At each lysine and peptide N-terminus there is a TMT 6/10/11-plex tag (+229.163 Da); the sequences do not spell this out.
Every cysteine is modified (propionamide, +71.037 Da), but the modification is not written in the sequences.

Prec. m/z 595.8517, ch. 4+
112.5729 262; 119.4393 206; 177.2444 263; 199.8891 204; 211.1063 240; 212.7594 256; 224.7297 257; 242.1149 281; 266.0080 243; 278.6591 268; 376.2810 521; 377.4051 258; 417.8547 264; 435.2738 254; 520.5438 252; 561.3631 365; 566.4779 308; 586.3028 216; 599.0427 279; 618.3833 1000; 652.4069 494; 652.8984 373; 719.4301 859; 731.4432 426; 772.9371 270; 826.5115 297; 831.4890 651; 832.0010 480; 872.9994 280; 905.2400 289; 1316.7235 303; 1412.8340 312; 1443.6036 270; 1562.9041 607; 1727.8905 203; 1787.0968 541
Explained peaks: 376.2810 y1 +K | 561.3631 y3 +GQ | 618.3833 y4 +G | 719.4301 y5 +T | 652.4069 b8 2+ | 731.4432 b10 2+ +SA | 1562.9041 b11 +T | 831.4890 b12 2+ +V | 772.9371 b11-H2O 2+ | 872.9994 b13-H2O 2+
First choice: TTICGKGLSATVTGGQK 90%
PTMs: only the fixed ones
Monoisotopic mass: 2379.3764 Da
Error: +0.5 ppm
Matched intensity: 43%
Bonds covered: 7 of 16
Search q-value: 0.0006
From protein: Myelin proteolipid protein (Plp1, P60202)
Residues: 106-122
Taxon: Mus musculus
Measured neutral mass: 2379.378 Da
Residues whose order the peaks leave open: T1-L8, S9-A10, G15-Q16

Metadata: Organism: Mus musculus. Experimental condition: material: brain myelin; mixed conditions: wild type and FA2H knockout at 6, 13 and 17 months. Digested with trypsin. Data acquired on LTQ Orbitrap Velos. Multiply charged fragments may be listed at their singly charged m/z, since the data were charge-deconvoluted.